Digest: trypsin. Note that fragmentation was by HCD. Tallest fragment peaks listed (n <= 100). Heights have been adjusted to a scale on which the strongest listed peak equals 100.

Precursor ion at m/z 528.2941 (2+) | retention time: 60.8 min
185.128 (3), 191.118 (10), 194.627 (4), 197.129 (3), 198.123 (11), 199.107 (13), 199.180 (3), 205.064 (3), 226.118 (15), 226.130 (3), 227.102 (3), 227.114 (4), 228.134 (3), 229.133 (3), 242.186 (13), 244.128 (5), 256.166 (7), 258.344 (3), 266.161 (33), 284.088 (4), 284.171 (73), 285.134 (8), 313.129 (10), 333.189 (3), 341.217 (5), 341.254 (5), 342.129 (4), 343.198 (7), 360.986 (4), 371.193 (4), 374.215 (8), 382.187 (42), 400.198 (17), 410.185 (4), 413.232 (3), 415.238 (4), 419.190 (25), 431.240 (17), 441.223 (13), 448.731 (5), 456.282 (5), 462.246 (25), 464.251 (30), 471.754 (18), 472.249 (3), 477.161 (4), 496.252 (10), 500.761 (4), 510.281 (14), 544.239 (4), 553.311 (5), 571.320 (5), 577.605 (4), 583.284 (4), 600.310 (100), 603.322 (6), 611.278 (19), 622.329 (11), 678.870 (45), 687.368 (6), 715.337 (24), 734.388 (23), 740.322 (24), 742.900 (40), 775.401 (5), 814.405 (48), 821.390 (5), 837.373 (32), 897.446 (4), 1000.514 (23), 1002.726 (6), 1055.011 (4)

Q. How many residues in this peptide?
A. The peptide has 10 residues.

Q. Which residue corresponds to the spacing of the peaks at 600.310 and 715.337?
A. The residue matching the gap of 115.027 is aspartate (D), residue mass 115.027.

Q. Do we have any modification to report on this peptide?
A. No, nothing to report.

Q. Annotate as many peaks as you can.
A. 242.186 b2, 341.254 b3, 342.129 int DPE, 343.198 int KVD, 374.215 y4, 456.282 b4, 471.754 y9 2+, 583.284 y6-NH3, 600.310 y6, 715.337 y7, 814.405 y8

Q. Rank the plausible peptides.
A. IKVDPEAAGR
Confidence: 99%

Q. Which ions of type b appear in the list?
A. b2, b3 and b4.

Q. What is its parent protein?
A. Methionine--tRNA ligase (metG, P59077), residues 479 to 488.